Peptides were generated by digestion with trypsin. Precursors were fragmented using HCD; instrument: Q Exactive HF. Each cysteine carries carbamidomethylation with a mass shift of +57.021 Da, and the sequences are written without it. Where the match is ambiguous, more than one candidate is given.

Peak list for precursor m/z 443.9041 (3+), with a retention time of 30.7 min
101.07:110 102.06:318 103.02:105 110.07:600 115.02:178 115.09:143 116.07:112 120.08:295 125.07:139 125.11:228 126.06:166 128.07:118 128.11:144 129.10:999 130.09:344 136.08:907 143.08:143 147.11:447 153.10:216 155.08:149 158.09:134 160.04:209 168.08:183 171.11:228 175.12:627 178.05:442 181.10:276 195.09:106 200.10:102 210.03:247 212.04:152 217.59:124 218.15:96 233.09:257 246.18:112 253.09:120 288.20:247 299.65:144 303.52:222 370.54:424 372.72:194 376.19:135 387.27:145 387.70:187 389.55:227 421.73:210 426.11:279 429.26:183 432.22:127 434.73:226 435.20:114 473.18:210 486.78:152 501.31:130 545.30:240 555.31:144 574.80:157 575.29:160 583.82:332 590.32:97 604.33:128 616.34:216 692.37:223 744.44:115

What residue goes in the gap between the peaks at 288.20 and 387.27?
gap=99.07; residue=valine (V); residue mass=99.07

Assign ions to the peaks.
  175.12 y1
  288.20 y2
  387.27 y3
  501.31 y4
  616.34 y5
  744.44 y6
  372.72 y6(2+)
  429.26 y7(2+)
  486.78 y8(2+)
  555.31 y9(2+)
  370.54 y9(3+)
  583.82 y10(2+)
  389.55 y10(3+)
  473.18 b4
  158.09 y1-NH3
  110.07 imm(H)
  136.08 imm(Y)

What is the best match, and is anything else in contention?
* YGHDIKDNVIR	0.99